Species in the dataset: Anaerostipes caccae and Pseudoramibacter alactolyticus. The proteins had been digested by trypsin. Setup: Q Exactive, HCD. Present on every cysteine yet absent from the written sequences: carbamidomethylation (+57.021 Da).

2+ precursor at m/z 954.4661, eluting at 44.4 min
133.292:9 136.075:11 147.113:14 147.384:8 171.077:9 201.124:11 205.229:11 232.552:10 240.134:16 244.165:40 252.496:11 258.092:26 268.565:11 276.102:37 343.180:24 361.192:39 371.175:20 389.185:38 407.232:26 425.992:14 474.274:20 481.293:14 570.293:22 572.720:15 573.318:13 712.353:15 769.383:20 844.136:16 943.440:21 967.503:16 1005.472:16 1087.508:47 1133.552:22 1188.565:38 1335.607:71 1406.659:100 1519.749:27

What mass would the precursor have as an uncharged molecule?
1906.918 Da = 2 × (m/z − 1.00728).

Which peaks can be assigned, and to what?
[(147.11, "y1"), (244.17, "y2"), (407.23, "y3"), (570.29, "y4"), (712.35, "y6"), (769.38, "y7"), (943.44, "y9"), (1087.51, "y11"), (1188.57, "y12"), (1335.61, "y13"), (1406.66, "y14"), (1519.75, "y15"), (276.10, "b3"), (389.19, "b4"), (573.32, "b6"), (258.09, "b3-H2O"), (371.18, "b4-H2O"), (361.19, "a4"), (201.12, "int SL"), (136.08, "imm. Y")]

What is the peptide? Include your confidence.
  MGSLIAFTGSSSGAAYYPK: 99%